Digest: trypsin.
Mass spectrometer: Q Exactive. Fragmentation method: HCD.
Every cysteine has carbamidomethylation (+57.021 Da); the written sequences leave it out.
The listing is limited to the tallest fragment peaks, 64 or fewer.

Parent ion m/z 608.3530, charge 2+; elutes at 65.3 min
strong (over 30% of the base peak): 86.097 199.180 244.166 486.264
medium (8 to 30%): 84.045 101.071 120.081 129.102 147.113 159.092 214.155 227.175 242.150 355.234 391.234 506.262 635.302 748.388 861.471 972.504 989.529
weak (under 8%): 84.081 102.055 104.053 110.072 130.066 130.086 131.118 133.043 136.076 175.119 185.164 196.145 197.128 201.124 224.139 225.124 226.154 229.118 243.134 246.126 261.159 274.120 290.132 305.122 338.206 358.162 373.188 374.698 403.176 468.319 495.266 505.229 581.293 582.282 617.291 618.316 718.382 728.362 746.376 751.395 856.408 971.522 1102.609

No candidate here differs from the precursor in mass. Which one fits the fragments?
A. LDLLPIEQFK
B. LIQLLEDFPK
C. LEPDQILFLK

LIQLLEDFPK, labeled B. Matched b and y ions by option: 3 for A, 14 for B and 3 for C.

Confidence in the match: 0.99
Peak identities:
| m/z | ion |
|---|---|
| 147.113 | y1 |
| 244.166 | y2 |
| 391.234 | y3 |
| 506.262 | y4 |
| 635.302 | y5 |
| 748.388 | y6 |
| 374.698 | y6²⁺ |
| 861.471 | y7 |
| 989.529 | y8 |
| 495.266 | y8²⁺ |
| 1102.609 | y9 |
| 227.175 | b2 |
| 355.234 | b3 |
| 468.319 | b4 |
| 129.102 | y1-H2O |
| 130.086 | y1-NH3 |
| 226.154 | y2-H2O |
| 617.291 | y5-H2O |
| 971.522 | y8-H2O |
| 972.504 | y8-NH3 |
| 486.264 | y8-H2O²⁺ |
| 338.206 | b3-NH3 |
| 199.180 | a2 |
| 214.155 | int. IQ-CO |
| 225.124 | int. LE-H2O |
| 242.150 | int. IQ |
| 243.134 | int. LE |
| 358.162 | int. LED |
| 505.229 | int. LEDF |
| 84.045 | Imm-E-H2O |
| 84.081 | Imm-K-NH3 |
| 86.097 | Imm-L/I |
| 101.071 | Imm-Q |
| 102.055 | Imm-E |
| 120.081 | Imm-F |